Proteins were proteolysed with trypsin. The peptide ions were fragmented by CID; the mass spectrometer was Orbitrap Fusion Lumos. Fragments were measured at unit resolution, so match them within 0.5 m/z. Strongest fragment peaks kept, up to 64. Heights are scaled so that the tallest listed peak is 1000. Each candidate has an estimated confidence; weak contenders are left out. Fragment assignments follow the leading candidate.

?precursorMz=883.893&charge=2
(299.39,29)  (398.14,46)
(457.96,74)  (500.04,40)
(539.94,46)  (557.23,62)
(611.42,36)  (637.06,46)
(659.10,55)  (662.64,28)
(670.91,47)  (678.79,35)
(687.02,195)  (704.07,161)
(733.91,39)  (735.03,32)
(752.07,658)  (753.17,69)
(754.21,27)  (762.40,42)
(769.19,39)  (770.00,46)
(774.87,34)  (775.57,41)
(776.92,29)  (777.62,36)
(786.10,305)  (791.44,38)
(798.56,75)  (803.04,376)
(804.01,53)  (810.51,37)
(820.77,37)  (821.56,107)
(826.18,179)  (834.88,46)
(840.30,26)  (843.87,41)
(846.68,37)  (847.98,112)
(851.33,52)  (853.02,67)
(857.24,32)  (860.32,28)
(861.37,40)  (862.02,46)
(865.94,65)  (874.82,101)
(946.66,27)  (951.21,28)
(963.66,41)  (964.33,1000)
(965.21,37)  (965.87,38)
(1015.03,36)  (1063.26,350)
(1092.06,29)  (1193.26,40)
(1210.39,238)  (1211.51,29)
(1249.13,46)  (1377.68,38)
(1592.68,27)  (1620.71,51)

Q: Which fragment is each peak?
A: 752.07: y6+ | 964.33: y8+ | 1063.26: y9+ | 1210.39: y10+ | 769.19: y12++ | 826.18: y13++ | 457.96: b3+ | 557.23: b4+ | 704.07: b5+ | 803.04: b6+ | 500.04: y4-H2O+ | 637.06: y5-H2O+ | 539.94: b4-NH3+ | 687.02: b5-NH3+ | 786.10: b6-NH3+ | 874.82: p-H2O++ | 753.17: y6+ iso1 | 804.01: b6+ iso1 | 965.21: y8+ iso1 | 1211.51: y10+ iso1

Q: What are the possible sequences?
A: DNC[Nethylmaleimide]VFVPDPHQNEK
Certainty: 99%
Also possible: none

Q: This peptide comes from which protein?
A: Calcium-activated chloride channel regulator 1 (Clca1, Q9D7Z6), residues 222 to 235.

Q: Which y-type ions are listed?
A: y6, y8, y9, y10, y12 and y13.

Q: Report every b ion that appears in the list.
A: b3, b4, b5 and b6.

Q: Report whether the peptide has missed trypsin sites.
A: No, none.